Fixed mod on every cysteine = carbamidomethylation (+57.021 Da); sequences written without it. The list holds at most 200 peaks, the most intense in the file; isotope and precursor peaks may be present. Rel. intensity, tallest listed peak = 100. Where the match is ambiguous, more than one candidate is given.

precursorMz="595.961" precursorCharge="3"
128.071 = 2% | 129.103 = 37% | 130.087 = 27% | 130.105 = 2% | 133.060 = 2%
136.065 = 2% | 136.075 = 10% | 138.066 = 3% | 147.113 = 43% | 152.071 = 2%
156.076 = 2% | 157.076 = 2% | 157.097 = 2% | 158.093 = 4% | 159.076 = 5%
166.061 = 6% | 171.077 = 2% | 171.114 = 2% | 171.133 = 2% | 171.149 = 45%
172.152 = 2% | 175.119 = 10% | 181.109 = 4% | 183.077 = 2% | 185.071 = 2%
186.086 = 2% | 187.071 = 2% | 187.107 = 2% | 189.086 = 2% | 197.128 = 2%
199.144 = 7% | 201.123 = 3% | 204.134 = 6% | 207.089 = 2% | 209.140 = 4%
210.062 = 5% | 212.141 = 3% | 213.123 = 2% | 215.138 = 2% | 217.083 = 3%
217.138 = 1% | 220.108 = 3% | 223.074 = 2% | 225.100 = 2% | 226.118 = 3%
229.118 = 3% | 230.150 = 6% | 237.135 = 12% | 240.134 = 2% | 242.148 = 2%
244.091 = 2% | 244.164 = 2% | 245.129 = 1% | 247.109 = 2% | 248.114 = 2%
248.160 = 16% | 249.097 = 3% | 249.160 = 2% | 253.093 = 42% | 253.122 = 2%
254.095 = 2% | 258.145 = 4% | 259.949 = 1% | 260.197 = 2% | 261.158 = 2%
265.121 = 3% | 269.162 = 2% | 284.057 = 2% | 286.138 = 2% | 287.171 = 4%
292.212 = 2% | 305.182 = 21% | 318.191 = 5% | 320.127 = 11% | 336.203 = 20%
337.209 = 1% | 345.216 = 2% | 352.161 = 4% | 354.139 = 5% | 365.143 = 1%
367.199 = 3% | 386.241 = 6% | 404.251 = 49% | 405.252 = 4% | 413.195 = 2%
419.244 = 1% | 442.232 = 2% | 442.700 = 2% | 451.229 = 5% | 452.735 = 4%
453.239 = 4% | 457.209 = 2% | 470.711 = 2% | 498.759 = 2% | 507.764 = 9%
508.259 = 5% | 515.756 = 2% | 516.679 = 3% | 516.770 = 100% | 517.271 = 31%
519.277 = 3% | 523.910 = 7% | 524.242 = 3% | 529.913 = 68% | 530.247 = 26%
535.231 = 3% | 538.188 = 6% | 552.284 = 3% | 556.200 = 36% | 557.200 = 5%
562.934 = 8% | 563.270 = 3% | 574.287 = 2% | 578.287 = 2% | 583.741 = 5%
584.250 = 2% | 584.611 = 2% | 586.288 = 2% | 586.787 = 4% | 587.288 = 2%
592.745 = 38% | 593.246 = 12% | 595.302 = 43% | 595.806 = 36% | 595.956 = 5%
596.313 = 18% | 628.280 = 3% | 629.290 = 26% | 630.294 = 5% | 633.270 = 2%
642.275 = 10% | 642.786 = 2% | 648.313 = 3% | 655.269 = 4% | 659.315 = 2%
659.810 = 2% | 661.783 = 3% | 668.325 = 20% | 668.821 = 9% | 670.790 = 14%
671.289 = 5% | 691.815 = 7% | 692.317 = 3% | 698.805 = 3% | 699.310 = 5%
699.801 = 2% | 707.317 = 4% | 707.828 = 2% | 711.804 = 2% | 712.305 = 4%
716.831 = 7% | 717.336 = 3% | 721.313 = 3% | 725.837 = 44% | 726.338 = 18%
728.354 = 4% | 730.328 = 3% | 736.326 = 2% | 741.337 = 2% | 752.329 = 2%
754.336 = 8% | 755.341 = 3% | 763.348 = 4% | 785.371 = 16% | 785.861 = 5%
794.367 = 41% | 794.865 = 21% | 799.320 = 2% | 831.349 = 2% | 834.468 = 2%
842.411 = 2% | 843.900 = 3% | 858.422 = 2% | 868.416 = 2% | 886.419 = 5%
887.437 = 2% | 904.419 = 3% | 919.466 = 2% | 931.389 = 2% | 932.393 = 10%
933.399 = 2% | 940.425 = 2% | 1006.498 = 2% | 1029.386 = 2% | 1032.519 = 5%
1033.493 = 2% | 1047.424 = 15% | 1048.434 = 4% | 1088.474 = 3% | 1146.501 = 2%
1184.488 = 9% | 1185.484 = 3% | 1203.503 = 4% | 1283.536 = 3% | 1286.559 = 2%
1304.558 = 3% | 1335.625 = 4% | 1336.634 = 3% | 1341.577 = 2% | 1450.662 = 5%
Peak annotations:
y9 2+ 516.77
y14 3+ 529.91
y4 404.25
a2 171.15
y13 2+ 725.84
y1 147.11
internal-HD 253.09
y14 2+ 794.37
y1-H2O 129.10
y9 2+ M+1 517.27
y1-NH3 130.09
y14 3+ M+1 530.25
y3 305.18
y14 2+ M+1 794.87
y12 2+ 668.33
b3 336.20
a7 726.34
y2 248.16
internal-VH 237.14
y9-H2O 2+ 507.76
y12 2+ M+1 668.82
y15 3+ 562.93
b7 754.34
y13-H2O 2+ 716.83
b2 199.14
b12 2+ 691.82
y2-H2O 230.15
y4-H2O 386.24
b3-H2O 318.19
prec 3+ 595.96
b4 451.23
internal-GT 159.08
y9-NH3 2+ 508.26
internal-HDT 354.14
y14-NH3 2+ 785.86
y13 1450.66
internal-VGT 258.15
y7 763.35
internal-VH-CO 209.14
y4 M+1 405.25
internal-VHD 352.16
y3-H2O 287.17
internal-DL-CO 201.12
y15 3+ M+1 563.27
b12 2+ M+1 692.32
y15 2+ 843.90
internal-DT 217.08
internal-DL 229.12
y13-H2O 2+ M+1 717.34
b4 2+ 226.12
b7 M+1 755.34
y5 519.28
a2 M+1 172.15
internal-VG 157.10
y10 2+ 574.29
internal-VGT-H2O 240.13
y12-H2O 2+ 659.32
b9-NH3 1006.50
internal-HD M+1 254.10
b7-H2O 736.33
internal-TS-H2O 171.08
internal-TS 189.09
internal-HD-CO 225.10
y1-H2O M+1 130.11
b3 M+1 337.21
Putative IDs: {"VVHDTSDLRDEDVGTK": "very strong, 99%"}
Modifications: none; Formula: C73H120N22O30; Theoretical neutral mass: 1784.8541 Da; Matched intensity: 58%; Bonds covered: 12 of 15; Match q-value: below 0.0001; Protein's organism: Caenorhabditis elegans; Stretches of unproven order: T5-S6, L8-R9, D10-E11

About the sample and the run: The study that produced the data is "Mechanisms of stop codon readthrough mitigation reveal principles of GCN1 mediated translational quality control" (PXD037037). The study's record names Caenorhabditis elegans and Homo sapiens. Digestion enzyme: trypsin. Measured on Q Exactive HF (HCD).